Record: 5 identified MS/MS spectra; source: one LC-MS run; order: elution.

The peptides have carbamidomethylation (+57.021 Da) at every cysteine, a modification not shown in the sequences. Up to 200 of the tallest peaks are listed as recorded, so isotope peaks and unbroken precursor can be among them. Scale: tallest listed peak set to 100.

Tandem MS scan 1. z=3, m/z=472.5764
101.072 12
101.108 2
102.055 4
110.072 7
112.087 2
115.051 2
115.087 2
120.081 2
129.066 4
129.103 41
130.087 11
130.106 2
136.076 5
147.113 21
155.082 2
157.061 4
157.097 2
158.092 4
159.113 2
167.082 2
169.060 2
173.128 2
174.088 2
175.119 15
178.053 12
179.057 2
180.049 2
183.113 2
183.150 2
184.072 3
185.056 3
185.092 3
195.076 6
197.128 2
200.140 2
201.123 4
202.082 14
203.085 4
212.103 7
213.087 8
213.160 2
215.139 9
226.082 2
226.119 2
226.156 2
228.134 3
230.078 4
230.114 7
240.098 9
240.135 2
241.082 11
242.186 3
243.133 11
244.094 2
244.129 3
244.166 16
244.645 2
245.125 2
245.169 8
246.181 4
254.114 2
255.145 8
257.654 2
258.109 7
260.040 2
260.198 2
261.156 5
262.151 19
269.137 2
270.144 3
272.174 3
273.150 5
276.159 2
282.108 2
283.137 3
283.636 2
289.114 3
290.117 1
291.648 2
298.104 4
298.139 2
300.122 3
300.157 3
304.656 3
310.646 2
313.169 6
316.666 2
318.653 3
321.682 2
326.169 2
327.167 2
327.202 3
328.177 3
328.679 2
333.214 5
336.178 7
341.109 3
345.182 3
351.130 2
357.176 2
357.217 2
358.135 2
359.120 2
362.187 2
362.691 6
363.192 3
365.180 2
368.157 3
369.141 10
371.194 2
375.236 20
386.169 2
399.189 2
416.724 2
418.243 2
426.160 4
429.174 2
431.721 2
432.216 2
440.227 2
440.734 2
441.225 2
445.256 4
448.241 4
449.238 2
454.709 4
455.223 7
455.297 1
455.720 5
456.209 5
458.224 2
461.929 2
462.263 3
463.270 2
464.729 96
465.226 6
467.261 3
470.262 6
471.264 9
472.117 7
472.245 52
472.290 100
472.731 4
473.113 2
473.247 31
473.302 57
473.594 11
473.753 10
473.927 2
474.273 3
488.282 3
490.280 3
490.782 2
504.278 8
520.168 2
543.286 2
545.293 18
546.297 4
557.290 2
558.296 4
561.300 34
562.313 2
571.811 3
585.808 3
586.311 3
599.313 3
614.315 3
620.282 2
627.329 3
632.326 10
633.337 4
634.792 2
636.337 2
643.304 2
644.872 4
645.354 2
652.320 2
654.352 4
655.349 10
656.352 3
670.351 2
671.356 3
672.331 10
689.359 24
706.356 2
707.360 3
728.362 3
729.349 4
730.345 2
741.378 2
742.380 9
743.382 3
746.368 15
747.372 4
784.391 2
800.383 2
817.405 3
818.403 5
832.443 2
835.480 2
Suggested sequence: LKDNQANSPDSVK
How sure: 99%
Other candidates: none
Molecular formula: C58H98N18O23 | Matched intensity: 16% | Source protein: Endonuclease CUE2 (CUE2, P36075)
Peak annotations: {"101.07": "Imm-Q", "101.11": "Imm-K", "129.10": "y1-H2O", "130.09": "y1-NH3", "130.11": "y1-H2O isotope", "147.11": "y1", "242.19": "b2", "246.18": "y2", "273.15": "y5²⁺", "291.65": "b5-NH3²⁺", "316.67": "y6²⁺", "327.17": "b6-NH3²⁺", "333.21": "y3", "357.22": "b3", "358.14": "internal-DNQ", "399.19": "internal-PDSV", "429.17": "internal-DNQA", "448.24": "y4", "545.29": "y5", "546.30": "y5 isotope", "599.31": "b5", "614.32": "y6-H2O", "632.33": "y6", "643.30": "y12-NH3²⁺", "670.35": "b6", "728.36": "y7-H2O", "746.37": "y7", "747.37": "y7 isotope", "784.39": "b7", "800.38": "y8-NH3", "817.41": "y8"}

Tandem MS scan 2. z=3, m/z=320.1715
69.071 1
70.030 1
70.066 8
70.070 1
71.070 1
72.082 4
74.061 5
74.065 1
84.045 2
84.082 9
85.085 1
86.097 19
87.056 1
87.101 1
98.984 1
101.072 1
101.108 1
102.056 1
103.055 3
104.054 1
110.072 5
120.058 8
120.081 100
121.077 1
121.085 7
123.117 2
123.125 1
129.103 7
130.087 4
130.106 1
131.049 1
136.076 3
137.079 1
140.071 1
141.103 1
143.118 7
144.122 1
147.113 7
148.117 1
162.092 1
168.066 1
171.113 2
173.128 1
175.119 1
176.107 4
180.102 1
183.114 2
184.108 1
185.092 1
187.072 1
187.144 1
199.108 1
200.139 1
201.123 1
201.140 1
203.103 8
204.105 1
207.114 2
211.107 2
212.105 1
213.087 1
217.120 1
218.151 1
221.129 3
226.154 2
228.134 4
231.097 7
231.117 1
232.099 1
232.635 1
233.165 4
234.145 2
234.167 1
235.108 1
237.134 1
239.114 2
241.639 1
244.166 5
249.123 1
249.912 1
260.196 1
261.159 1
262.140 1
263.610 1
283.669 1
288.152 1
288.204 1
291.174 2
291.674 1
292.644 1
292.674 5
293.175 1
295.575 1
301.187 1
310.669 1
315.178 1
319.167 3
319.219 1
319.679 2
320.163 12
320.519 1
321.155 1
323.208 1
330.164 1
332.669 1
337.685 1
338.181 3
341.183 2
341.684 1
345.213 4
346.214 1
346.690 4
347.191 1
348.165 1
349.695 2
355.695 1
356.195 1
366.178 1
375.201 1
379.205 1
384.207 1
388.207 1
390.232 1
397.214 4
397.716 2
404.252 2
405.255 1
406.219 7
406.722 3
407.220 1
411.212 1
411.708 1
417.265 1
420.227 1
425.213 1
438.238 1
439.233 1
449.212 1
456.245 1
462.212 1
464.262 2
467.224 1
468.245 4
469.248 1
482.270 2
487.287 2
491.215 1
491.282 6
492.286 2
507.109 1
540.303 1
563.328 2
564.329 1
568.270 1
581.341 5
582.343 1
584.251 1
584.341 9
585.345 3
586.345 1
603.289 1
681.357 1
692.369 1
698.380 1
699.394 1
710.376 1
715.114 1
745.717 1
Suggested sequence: FTEVHTPK
How sure: 99%
Other candidates: none
Molecular formula: C44H67N11O13 | Matched intensity: 59% | Source protein: Aspartate--tRNA ligase, cytoplasmic (DPS1, P04802)
Peak annotations: {"70.07": "Imm-P", "71.07": "Imm-P isotope", "72.08": "Imm-V", "74.06": "y1²⁺", "84.05": "Imm-E-H2O", "84.08": "Imm-K-NH3", "85.09": "Imm-K-NH3 isotope", "101.11": "Imm-K", "102.06": "Imm-E", "110.07": "Imm-H", "120.08": "Imm-F", "121.09": "Imm-F isotope", "129.10": "y1-H2O", "130.09": "y1-NH3", "130.11": "y1-H2O isotope", "147.11": "y1", "148.12": "y1 isotope", "171.11": "internal-TP-CO", "199.11": "internal-TP", "203.10": "internal-TE-CO", "204.11": "internal-TE-CO isotope", "213.09": "internal-TE-H2O", "221.13": "a2", "226.15": "y2-H2O", "231.10": "internal-TE", "231.12": "b2-H2O", "232.10": "internal-TE isotope", "232.64": "y4-H2O²⁺", "237.13": "internal-VH", "239.11": "internal-HT", "241.64": "y4²⁺", "244.17": "y2", "249.12": "b2", "291.17": "y5²⁺", "291.67": "y5²⁺ isotope", "330.16": "internal-TEV", "338.18": "internal-VHT", "345.21": "y3", "346.21": "y3 isotope", "346.69": "y6-H2O²⁺", "347.19": "y6-H2O²⁺ isotope", "348.17": "internal-EVH-H2O", "355.70": "y6²⁺", "366.18": "internal-EVH", "397.21": "y7-H2O²⁺", "397.72": "y7-H2O²⁺ isotope", "406.22": "y7²⁺", "406.72": "y7²⁺ isotope", "407.22": "y7²⁺ 2nd isotope", "464.26": "y4-H2O", "467.22": "internal-TEVH", "482.27": "y4", "563.33": "y5-H2O", "564.33": "y5-H2O isotope", "581.34": "y5", "582.34": "y5 isotope", "692.37": "y6-H2O", "710.38": "y6"}

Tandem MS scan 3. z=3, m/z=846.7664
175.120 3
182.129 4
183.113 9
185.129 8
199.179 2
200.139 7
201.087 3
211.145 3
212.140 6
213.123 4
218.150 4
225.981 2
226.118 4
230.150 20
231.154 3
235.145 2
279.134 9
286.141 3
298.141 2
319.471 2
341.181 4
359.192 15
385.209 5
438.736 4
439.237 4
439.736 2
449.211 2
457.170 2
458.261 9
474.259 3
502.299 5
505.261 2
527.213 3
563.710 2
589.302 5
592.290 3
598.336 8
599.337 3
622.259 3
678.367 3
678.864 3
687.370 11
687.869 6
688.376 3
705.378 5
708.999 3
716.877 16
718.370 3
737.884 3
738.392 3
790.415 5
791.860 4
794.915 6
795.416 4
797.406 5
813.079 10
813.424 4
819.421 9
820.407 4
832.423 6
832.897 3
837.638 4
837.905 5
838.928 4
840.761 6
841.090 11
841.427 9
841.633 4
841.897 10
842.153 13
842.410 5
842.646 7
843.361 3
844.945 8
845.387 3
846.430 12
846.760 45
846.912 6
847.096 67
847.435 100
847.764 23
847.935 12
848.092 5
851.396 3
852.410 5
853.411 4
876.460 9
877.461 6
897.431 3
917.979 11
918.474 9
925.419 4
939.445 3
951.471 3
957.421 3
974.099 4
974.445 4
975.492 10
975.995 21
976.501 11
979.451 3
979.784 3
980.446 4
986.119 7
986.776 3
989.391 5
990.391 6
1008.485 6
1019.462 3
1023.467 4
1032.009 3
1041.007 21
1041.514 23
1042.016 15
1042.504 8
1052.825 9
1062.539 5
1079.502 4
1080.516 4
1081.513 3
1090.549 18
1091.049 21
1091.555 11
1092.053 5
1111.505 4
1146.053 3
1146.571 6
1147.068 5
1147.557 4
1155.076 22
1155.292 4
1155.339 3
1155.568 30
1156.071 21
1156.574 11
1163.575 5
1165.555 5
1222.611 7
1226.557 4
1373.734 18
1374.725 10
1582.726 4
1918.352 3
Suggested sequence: TKEVMDFVNTPLTDKTTDEVVR
How sure: 99%
Other candidates: none
Molecular formula: C109H180N28O39S | Matched intensity: 62% | Source protein: RNA polymerase-associated protein RTF1 (RTF1, P53064)
Peak annotations: {"175.12": "y1", "211.15": "internal-PL", "212.14": "b2-H2O", "213.12": "b2-NH3", "230.15": "b2", "231.15": "b2 isotope", "341.18": "b3-H2O", "359.19": "b3", "458.26": "b4", "474.26": "y8²⁺", "502.30": "y4", "589.30": "b5", "678.37": "y12-H2O²⁺", "678.86": "y12-H2O²⁺ isotope", "687.37": "y12²⁺", "687.87": "y12²⁺ isotope", "688.38": "y12²⁺ 2nd isotope", "718.37": "y6", "737.88": "y13²⁺", "738.39": "y13²⁺ isotope", "794.92": "y14²⁺", "795.42": "y14²⁺ isotope", "813.08": "y21³⁺", "819.42": "y7", "840.76": "prec-H2O³⁺", "841.09": "prec-NH3³⁺", "841.43": "prec-NH3³⁺ isotope", "846.76": "prec³⁺", "847.10": "prec³⁺ isotope", "847.44": "prec³⁺ 2nd isotope", "847.76": "prec³⁺ 3rd isotope", "851.40": "b7", "917.98": "y16²⁺", "918.47": "y16²⁺ isotope", "975.49": "y17²⁺", "976.00": "y17²⁺ isotope", "976.50": "y17²⁺ 2nd isotope", "1032.01": "y18-H2O²⁺", "1041.01": "y18²⁺", "1041.51": "y18²⁺ isotope", "1042.02": "y18²⁺ 2nd isotope", "1062.54": "y9", "1090.55": "y19²⁺", "1091.05": "y19²⁺ isotope", "1091.56": "y19²⁺ 2nd isotope", "1092.05": "y19²⁺ 3rd isotope", "1146.05": "y20-H2O²⁺", "1146.57": "y10-NH3", "1155.08": "y20²⁺", "1155.57": "y20²⁺ isotope", "1156.07": "y20²⁺ 2nd isotope", "1156.57": "y20²⁺ 3rd isotope", "1163.58": "y10", "1165.56": "b10", "1373.73": "y12"}

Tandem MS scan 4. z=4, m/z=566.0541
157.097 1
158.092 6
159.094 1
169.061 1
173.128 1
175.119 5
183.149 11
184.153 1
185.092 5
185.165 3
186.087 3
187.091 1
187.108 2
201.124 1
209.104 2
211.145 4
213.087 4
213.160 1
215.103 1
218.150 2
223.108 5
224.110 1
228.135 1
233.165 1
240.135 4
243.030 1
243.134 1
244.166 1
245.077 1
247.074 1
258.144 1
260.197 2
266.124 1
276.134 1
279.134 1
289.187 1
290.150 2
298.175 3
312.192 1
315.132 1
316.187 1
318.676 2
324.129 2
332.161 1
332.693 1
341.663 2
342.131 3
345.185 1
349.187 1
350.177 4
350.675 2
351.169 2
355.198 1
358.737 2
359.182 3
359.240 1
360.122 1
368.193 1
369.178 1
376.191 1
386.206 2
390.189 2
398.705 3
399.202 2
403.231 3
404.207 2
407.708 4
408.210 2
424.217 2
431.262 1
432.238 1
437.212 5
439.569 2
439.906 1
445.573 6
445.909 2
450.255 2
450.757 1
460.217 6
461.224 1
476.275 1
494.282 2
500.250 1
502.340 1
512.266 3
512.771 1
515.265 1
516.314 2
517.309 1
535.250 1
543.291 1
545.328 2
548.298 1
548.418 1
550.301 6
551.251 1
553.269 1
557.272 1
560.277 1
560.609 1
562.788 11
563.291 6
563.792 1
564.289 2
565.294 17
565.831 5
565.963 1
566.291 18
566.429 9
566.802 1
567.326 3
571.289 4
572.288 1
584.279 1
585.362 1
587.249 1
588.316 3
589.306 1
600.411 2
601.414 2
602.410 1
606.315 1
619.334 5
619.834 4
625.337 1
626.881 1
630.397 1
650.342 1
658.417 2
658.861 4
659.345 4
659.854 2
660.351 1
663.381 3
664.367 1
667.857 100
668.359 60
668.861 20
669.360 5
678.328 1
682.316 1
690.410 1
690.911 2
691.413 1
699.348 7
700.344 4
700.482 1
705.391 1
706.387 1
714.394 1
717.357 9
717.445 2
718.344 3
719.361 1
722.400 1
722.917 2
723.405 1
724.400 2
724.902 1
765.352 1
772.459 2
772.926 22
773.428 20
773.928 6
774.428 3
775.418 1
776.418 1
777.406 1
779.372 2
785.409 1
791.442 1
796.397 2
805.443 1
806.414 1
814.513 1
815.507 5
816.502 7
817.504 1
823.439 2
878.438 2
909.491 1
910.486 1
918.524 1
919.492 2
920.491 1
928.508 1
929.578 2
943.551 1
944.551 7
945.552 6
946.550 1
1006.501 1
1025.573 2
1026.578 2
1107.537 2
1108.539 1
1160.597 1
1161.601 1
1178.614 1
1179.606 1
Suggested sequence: EKPSFQPLPLTAESLEYRR
How sure: 99%
Other candidates: none
Molecular formula: C102H161N27O31 | Matched intensity: 58% | Source protein: Protein SSD1 (SSD1, P24276)
Peak annotations: {"157.10": "internal-PS-CO", "158.09": "y1-NH3", "159.09": "y1-NH3 isotope", "173.13": "internal-SL-CO", "175.12": "y1", "183.15": "internal-PL-CO", "184.15": "internal-PL-CO isotope", "185.09": "internal-PS", "201.12": "internal-SL", "211.15": "internal-PL", "240.14": "b2-H2O", "243.13": "internal-LE", "258.14": "b2", "276.13": "internal-FQ", "312.19": "internal-PLT", "332.16": "internal-PSF", "350.18": "b6-H2O²⁺", "355.20": "b3", "359.18": "b6²⁺", "398.71": "b7-H2O²⁺", "407.71": "b7²⁺", "408.21": "b7²⁺ isotope", "424.22": "b4-H2O", "445.57": "y11³⁺", "445.91": "y11³⁺ isotope", "460.22": "internal-PSFQ", "461.22": "internal-PSFQ isotope", "476.28": "y3-H2O", "494.28": "y3", "512.27": "y8²⁺", "512.77": "y8²⁺ isotope", "557.27": "internal-PSFQP", "562.79": "y9²⁺", "563.29": "y9²⁺ isotope", "563.79": "y9²⁺ 2nd isotope", "571.29": "b5-H2O", "572.29": "b5-H2O isotope", "619.33": "y10²⁺", "619.83": "y10²⁺ isotope", "659.35": "y11-NH3²⁺", "667.86": "y11²⁺", "668.36": "y11²⁺ isotope", "668.86": "y11²⁺ 2nd isotope", "669.36": "y11²⁺ 3rd isotope", "699.35": "b6-H2O", "717.36": "b6", "724.40": "y12²⁺", "724.90": "y12²⁺ isotope", "772.93": "y13²⁺", "773.43": "y13²⁺ isotope", "773.93": "y13²⁺ 2nd isotope", "774.43": "y13²⁺ 3rd isotope", "796.40": "b7-H2O", "806.41": "y6-NH3", "823.44": "y6", "909.49": "b8-H2O", "910.49": "y15²⁺", "1006.50": "y8-NH3", "1107.54": "y9-NH3", "1108.54": "y9-NH3 isotope"}

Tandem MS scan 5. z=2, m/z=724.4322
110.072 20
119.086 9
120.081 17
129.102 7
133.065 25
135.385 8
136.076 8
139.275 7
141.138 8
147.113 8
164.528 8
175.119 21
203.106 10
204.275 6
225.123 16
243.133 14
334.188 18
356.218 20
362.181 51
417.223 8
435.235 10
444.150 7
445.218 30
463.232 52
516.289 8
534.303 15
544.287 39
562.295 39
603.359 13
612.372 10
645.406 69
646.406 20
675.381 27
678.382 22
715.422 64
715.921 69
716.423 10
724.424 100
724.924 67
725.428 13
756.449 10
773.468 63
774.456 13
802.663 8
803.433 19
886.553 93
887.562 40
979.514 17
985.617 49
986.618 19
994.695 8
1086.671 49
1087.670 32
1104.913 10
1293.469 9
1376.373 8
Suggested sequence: (pyro)-QLHTVLQPFLLR
How sure: 90%
Other candidates: none
Molecular formula: C69H110N18O16 | Matched intensity: 82% | Source protein: ISWI chromatin-remodeling complex ATPase ISW1 (ISW1, P38144)
Peak annotations: {"110.07": "Imm-H", "120.08": "Imm-F", "175.12": "y1", "225.12": "b2", "334.19": "a3", "362.18": "b3", "435.24": "a4", "445.22": "b4-H2O", "463.23": "b4", "534.30": "a5", "544.29": "b5-H2O", "562.30": "b5", "603.36": "y10-H2O²⁺", "612.37": "y10²⁺", "645.41": "y5", "646.41": "y5 isotope", "675.38": "b6", "715.42": "prec-H2O²⁺", "715.92": "prec-NH3²⁺", "716.42": "prec-NH3²⁺ isotope", "724.42": "prec²⁺", "724.92": "prec²⁺ isotope", "725.43": "prec²⁺ 2nd isotope", "756.45": "y6-NH3", "773.47": "y6", "803.43": "b7", "886.55": "y7", "887.56": "y7 isotope", "985.62": "y8", "986.62": "y8 isotope", "1086.67": "y9", "1087.67": "y9 isotope"}

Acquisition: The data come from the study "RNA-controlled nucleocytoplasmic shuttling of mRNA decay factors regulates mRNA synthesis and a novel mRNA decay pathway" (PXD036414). Species of origin: Saccharomyces cerevisiae. Sample conditions: treatment: anti-FLAG pull-down (bait Xrn1-FLAG); extract: SDS-PAGE in-gel tryptic digest. The digestion used trypsin. Spectra were recorded on Q Exactive using HCD fragmentation.